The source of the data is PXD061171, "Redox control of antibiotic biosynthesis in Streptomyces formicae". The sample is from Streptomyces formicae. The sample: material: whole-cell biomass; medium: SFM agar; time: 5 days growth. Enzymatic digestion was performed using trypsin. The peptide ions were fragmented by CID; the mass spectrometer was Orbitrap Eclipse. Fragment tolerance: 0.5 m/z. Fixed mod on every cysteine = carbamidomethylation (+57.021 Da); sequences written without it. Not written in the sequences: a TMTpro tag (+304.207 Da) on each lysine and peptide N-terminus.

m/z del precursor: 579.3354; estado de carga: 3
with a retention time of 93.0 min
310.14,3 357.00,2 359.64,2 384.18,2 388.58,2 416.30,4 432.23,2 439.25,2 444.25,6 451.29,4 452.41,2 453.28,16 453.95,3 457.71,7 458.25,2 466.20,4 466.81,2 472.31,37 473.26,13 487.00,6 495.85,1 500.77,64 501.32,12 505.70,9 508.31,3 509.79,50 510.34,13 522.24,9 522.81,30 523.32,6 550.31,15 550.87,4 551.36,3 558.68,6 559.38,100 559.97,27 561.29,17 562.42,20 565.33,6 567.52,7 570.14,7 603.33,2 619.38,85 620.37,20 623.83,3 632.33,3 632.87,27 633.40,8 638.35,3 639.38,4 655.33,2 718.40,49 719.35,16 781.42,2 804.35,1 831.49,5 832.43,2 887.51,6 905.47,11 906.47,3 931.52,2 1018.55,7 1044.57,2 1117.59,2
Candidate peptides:
#1 LVDGDTLVFPLSR - secure, 99%
PTMs: only the fixed ones
Theoretical neutral mass: 1734.9841 Da
Explained intensity: 69%
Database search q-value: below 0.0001
Source protein: Dihydrolipoamide acyltransferase component of branched-chain alpha-keto acid dehydrogenase complex (KY5_2871, A0A291Q852)
Position in protein: 73-85
Measured neutral mass: 1734.984 Da
Order not shown by the fragments: L1-D3, G4-D5, P10-R13
Marked peaks: 416.30 y7^2, 444.25 b6-H2O^2, 453.28 b6^2, 466.81 y8^2, 472.31 y4, 473.26 y4 M+1, 500.77 b7-H2O^2, 509.79 b7^2, 550.31 b8-H2O^2, 559.38 b8^2, 619.38 y5, 620.37 y5 M+1, 623.83 b9-H2O^2, 632.33 b3, 632.87 b9^2, 718.40 y6, 719.35 y6 M+1, 831.49 y7, 832.43 y7 M+1, 887.51 b6-H2O, 905.47 b6, 906.47 b6 M+1, 1018.55 b7, 1117.59 b8